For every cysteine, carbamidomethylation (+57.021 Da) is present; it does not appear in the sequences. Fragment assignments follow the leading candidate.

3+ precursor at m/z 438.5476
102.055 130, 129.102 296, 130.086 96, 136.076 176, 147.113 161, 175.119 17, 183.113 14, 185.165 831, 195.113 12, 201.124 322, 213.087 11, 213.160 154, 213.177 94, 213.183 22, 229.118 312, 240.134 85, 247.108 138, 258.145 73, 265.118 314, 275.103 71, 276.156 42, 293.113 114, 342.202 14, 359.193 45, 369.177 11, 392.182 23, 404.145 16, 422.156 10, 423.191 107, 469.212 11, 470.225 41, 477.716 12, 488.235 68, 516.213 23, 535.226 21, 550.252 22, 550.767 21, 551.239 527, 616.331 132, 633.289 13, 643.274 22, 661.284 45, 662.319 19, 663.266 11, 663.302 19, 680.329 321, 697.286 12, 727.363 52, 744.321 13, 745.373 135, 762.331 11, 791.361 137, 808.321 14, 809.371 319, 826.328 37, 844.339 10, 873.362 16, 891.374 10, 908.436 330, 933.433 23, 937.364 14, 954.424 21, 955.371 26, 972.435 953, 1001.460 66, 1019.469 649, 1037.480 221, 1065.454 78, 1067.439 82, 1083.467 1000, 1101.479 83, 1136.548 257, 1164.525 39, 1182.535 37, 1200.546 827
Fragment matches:
mz,ion
147.113,y1
276.156,y2
423.191,y3
680.329,y5
809.371,y6
972.435,y7
1101.479,y8
551.239,y8²⁺
1200.546,y9
213.160,b2
342.202,b3
129.102,y1-H2O
130.086,y1-NH3
258.145,y2-H2O
359.193,y3-CH4SO
488.235,y4-CH4SO
616.331,y5-CH4SO
662.319,y5-H2O
663.302,y5-NH3
791.361,y6-H2O
908.436,y7-CH4SO
954.424,y7-H2O
477.716,y7-H2O²⁺
1037.480,y8-CH4SO
1083.467,y8-H2O
1136.548,y9-CH4SO
1182.535,y9-H2O
745.373,b6-NH3
185.165,a2
201.124,int VE-CO
229.118,int VE
265.118,int EY-CO
275.103,int EY-H2O
293.113,int EY
392.182,int VEY
404.145,int EYE-H2O
422.156,int EYE
550.252,int EYEK
102.055,imm. E
136.076,imm. Y
Match: IVEYEKEM(+15.99)EK
Confidence: very strong
Mods: oxidation on M8
Precursor mass error: -0.8 ppm
Matched intensity: 83%
Bond coverage: 8 of 9
Protein: ATP synthase peripheral stalk subunit d, mitochondrial (ATP5PD, O75947)

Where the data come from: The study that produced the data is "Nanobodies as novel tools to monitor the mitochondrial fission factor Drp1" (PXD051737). Organism of origin: Homo sapiens. Digestion of the proteins employed trypsin. What were the spectra measured on? Q Exactive HF. Where isotope peaks gave a fragment's charge, it was converted to its singly charged m/z.